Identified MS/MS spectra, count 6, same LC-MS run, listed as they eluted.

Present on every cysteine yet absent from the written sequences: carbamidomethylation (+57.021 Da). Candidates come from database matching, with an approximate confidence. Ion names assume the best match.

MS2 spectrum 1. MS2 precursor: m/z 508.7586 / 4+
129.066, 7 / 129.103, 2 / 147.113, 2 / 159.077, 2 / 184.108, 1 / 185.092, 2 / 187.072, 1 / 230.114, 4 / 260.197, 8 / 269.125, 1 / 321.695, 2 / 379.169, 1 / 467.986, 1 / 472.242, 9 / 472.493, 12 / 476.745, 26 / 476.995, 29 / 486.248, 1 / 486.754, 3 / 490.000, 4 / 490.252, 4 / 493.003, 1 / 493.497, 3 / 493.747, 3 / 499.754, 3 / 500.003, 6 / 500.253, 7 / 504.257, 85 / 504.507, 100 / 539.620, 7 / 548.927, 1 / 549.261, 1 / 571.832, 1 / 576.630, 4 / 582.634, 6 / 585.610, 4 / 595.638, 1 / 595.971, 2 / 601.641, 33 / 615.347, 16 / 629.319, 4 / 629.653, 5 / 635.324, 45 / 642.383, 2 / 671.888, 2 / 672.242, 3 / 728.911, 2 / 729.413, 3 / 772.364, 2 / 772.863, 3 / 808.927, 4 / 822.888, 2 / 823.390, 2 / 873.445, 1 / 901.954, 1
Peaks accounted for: precursor-NH3(4+) 504.507 | precursor-H2O(4+) 504.257 | y17(3+) 635.324 | y16(3+) 601.641 | y17(4+) iso1 476.995 | y17(4+) 476.745 | y11(2+) 615.347 | y2 260.197 | y14(3+) 539.620 | b2 129.066 | y15(3+) 582.634 | b3 230.114 | y14(2+) 808.927 | b15(2+) 772.863 | b7-H2O 672.242 | y7 729.413 | internal-TG 159.077 | y6 642.383 | y13(2+) 728.911 | y12(2+) 671.888 | y6(2+) 321.695 | y1 147.113 | internal-SP 185.092 | y1-H2O 129.103 | y10(2+) 571.832 | y16(2+) 901.954 | b4-H2O 269.125 | internal-GE 187.072 | y15(2+) 873.445
Leading candidate: GATGECNISERKSPGVEIK [0.99]
Mass error: -0.1 ppm
Matched intensity: 82%

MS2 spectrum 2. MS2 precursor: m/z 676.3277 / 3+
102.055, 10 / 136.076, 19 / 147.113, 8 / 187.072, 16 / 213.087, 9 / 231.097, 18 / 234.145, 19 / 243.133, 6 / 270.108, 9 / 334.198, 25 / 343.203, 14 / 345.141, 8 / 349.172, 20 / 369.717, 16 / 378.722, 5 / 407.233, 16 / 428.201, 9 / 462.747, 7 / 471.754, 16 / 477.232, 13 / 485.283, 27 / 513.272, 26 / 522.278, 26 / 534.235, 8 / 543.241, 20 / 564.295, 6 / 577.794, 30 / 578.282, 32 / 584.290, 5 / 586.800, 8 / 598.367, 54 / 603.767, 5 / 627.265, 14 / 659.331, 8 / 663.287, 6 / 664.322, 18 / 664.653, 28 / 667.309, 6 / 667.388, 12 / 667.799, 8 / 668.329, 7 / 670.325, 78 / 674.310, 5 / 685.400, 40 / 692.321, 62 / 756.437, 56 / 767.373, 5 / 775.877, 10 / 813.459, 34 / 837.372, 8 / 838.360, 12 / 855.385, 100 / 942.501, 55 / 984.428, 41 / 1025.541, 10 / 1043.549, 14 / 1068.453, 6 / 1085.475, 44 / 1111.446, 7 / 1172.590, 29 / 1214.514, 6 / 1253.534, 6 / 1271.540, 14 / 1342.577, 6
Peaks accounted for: y7 855.385 | precursor-H2O(3+) 670.325 | y6 692.321 | b7 756.437 | b9 942.501 | b5 598.367 | y9 1085.475 | y8 984.428 | b6 685.400 | b8 813.459 | y5 578.282 | b11-H2O(2+) 577.794 | b11 1172.590 | b4 485.283 | b10-H2O(2+) 513.272 | b10(2+) 522.278 | b6-H2O(2+) 334.198 | y3 349.172 | y9(2+) 543.241 | immonium Y 136.076 | y2 234.145 | internal-ET 231.097 | b9(2+) 471.754 | internal-GE 187.072 | b7-H2O(2+) 369.717 | b8(2+) 407.233 | y11-H2O(2+) 627.265 | y11 1271.540 | b6(2+) 343.203 | b10 1043.549 | y4 477.232 | b6-H2O 667.388 | y7-NH3 838.360 | b14(2+) 775.877 | immonium E 102.055 | b10-H2O 1025.541 | y7(2+) 428.201 | internal-ET-H2O 213.087 | internal-TQD 345.141 | b12-H2O(2+) 659.331 | y1 147.113 | b11(2+) 586.800 | y9-H2O(2+) 534.235 | y7-H2O 837.372 | b12(2+) 668.329 | b9-H2O(2+) 462.747 | y12 1342.577 | y11-H2O 1253.534 | y10 1214.514 | y9-NH3 1068.453 | b7(2+) 378.722 | y6-H2O 674.310
Leading candidate: RLSQISAGETEYNTQDSK [0.99]
Mass error: +0.5 ppm
Matched intensity: 91%

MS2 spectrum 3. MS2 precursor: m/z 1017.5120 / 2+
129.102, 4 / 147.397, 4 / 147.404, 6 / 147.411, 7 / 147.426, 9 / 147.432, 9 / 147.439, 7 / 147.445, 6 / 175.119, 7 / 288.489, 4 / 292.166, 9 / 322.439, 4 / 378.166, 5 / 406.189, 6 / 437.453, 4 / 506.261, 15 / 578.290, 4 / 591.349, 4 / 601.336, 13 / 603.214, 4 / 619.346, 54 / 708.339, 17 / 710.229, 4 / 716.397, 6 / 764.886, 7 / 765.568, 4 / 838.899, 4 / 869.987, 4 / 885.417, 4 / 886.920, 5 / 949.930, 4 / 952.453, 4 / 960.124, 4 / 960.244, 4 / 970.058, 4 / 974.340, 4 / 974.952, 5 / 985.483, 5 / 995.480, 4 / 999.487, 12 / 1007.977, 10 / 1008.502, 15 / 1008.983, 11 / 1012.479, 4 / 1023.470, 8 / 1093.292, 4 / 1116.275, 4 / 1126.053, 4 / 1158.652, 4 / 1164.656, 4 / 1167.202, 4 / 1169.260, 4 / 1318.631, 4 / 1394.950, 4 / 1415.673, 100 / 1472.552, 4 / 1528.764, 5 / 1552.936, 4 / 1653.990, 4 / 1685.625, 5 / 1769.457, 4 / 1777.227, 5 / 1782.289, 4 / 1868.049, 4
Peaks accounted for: y14 1415.673 | b5 619.346 | y14(2+) 708.339 | b4 506.261 | precursor-H2O(2+) 1008.502 | b5-H2O 601.336 | internal-YK 292.166 | y10 1023.470 | y1 175.119 | y15(2+) 764.886 | b6 716.397 | y3 406.189 | b3 378.166 | y15 1528.764 | y13 1318.631 | a5 591.349
Leading candidate: DVYKLPPPTPPGPPGDACR [0.90]
Mass error: +2.7 ppm
Matched intensity: 53%

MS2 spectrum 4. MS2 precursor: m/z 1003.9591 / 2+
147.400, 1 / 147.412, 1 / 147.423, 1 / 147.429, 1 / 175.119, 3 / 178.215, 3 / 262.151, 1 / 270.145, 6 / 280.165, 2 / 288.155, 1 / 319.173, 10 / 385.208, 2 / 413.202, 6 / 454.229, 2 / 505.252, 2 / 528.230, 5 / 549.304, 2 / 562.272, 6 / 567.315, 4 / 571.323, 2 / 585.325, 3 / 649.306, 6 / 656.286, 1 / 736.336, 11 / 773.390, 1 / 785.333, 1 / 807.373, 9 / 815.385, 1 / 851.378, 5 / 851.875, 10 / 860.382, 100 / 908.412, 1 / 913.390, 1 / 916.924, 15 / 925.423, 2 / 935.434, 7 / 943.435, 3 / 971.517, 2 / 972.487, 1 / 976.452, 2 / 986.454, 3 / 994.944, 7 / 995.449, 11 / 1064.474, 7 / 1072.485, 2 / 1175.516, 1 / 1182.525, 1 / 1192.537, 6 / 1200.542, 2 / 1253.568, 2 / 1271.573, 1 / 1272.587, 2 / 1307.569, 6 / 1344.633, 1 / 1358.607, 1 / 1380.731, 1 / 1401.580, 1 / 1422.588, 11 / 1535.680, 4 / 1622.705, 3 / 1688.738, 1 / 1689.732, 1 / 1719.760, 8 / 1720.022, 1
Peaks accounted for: y16(2+) 860.382 | y17(2+) 916.924 | y7 736.336 | y13 1422.588 | precursor-NH3(2+) 995.449 | y16-NH3(2+) 851.875 | y3 319.173 | y8 807.373 | y16 1719.760 | precursor-H2O(2+) 994.944 | y9 935.434 | y10 1064.474 | y12 1307.569 | y5 562.272 | y6 649.306 | internal-PSLD 413.202 | y11 1192.537 | b3-H2O 270.145 | y16-H2O(2+) 851.378 | internal-PSLDD 528.230 | y14 1535.680 | b6-H2O 567.315 | y15 1622.705 | y1 175.119 | b6 585.325 | b9 943.435 | b12-H2O 1253.568 | y4 505.252 | b4 385.208 | b11 1200.542 | b10 1072.485 | b12 iso1 1272.587 | b9-H2O 925.423 | b5-H2O 454.229 | b16 iso1 1689.732 | internal-PSLDDQ 656.286 | y11-NH3 1175.516 | y17-NH3(2+) 908.412 | b12 1271.573 | b11-H2O 1182.525 | y2 262.151 | b8 815.385 | b16 1688.738 | b13 1358.607 | b3 288.155
Leading candidate: SSLPSLDDQEQASSGWGSR [0.99]
Mass error: +2.9 ppm
Matched intensity: 91%

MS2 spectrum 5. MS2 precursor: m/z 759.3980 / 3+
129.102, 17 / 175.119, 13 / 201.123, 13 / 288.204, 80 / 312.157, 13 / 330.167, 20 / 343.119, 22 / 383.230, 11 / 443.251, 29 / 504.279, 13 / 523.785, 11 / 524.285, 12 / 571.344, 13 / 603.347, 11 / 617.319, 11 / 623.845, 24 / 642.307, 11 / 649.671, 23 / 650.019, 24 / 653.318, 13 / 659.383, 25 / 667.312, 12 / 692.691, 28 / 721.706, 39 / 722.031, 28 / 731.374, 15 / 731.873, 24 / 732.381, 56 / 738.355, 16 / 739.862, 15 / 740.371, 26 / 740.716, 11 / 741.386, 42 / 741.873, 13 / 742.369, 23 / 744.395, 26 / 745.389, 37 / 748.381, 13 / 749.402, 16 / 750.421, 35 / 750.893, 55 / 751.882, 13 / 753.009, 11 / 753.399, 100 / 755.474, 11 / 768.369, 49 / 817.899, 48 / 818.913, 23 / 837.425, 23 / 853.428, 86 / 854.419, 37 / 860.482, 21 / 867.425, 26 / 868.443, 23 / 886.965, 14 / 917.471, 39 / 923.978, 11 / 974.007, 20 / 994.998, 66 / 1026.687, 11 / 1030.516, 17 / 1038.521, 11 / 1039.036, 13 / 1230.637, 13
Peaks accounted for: precursor-H2O(3+) 753.399 | y14(2+) 853.428 | y2 288.204 | b17(2+) 994.998 | y6 732.381 | y18(3+) 721.706 | y15(2+) 917.471 | y12(2+) 745.389 | b4 443.251 | y17(3+) 692.691 | y10(2+) 623.845 | b14(2+) 837.425 | y7 860.482 | y16(2+) 974.007 | b3 330.167 | b9 1030.516 | b15(2+) 886.965 | b11 1230.637 | b5 571.344 | b3-H2O 312.157 | y4 504.279 | b2 201.123 | y1 175.119 | y8(2+) iso1 524.285 | y8(2+) 523.785 | y17(2+) 1038.521 | y5 603.347
Leading candidate: LSELKSENESLWKEVSELR [0.99]
Mass error: +1.1 ppm
Matched intensity: 51%

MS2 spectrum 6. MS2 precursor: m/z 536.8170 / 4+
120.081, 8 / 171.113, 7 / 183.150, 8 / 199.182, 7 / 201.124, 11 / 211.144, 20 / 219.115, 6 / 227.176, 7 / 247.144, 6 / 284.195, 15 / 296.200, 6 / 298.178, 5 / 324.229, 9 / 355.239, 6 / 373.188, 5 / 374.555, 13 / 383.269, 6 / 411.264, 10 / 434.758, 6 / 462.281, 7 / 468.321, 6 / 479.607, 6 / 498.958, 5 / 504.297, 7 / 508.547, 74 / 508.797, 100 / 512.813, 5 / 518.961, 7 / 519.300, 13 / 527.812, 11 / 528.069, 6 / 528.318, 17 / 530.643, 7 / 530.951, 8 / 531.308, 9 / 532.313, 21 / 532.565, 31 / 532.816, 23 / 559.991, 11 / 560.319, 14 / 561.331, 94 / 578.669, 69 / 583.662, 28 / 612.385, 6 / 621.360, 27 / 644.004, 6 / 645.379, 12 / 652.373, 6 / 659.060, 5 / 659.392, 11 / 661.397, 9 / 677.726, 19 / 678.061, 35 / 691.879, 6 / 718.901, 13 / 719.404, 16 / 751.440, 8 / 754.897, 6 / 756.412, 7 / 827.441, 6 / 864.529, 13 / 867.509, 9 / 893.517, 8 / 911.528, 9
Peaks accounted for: y18(4+) iso1 508.797 | y18(4+) 508.547 | y15(3+) 578.669 | y18(3+) iso1 678.061 | precursor-NH3(4+) 532.565 | precursor-NH3(4+) iso1 532.816 | precursor-H2O(4+) 532.313 | b2 211.144 | y18(3+) 677.726 | y17(3+) 645.379 | b4 411.264 | y15(2+) 867.509 | a2 183.150 | y10(2+) 612.385 | a4 383.269 | b3 298.178
Leading candidate: IPSLPPSTQTLKLIETHLR [0.90]
Mass error: +1.1 ppm
Matched intensity: 46%

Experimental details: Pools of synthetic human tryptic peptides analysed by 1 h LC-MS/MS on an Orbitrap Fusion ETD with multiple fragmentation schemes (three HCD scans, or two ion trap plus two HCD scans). Recorded for this sample: run type: standard. Fragmentation type: HCD. No biological sample was used; the peptides were synthesised.